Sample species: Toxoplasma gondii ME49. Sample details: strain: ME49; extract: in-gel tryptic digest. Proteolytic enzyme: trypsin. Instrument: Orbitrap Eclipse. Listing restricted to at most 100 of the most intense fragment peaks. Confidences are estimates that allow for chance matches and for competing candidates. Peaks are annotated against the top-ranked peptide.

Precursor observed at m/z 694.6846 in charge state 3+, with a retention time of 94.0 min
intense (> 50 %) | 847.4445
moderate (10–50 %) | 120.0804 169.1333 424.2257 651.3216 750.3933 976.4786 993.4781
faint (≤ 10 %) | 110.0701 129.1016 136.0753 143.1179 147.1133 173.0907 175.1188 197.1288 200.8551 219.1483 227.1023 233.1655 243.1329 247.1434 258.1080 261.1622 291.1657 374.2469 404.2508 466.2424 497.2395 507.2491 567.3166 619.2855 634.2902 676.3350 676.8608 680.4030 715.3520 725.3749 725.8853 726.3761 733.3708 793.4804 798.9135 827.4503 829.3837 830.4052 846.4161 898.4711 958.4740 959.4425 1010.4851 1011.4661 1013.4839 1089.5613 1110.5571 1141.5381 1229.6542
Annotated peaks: 120.08: immonium F | 169.13: int. PV-CO | 175.12: y1 | 197.13: int. PV | 219.15: a2 | 227.10: int. EP | 233.17: int. FL-CO | 243.13: int. LE | 247.14: b2 | 261.16: int. FL | 424.23: y8 2+ | 466.24: y4 | 619.29: b6 | 634.29: y6-NH3 | 651.32: y6 | 715.35: b7-NH3 | 733.37: y7-NH3 | 750.39: y7 | 829.38: b8-NH3 | 830.41: y8-NH3 | 846.42: b8 | 847.44: y8 | 958.47: y9-H2O | 976.48: y9 | 993.48: b9 | 1089.56: y10
Peptide call: FVGSNNLNFLEPVGQFGSR (high, 99%)
Calculated mass: 2081.0330 Da | Precursor error: -0.5 ppm | Explained intensity: 68% | Backbone bonds with an ion: 10 of 18 | Protein's organism: Toxoplasma gondii | Precursor neutral mass: 2081.032 Da | Order not fixed by the main ion series: F1-V2, G3-N6, L7-N8, G14-Q15, F16-S18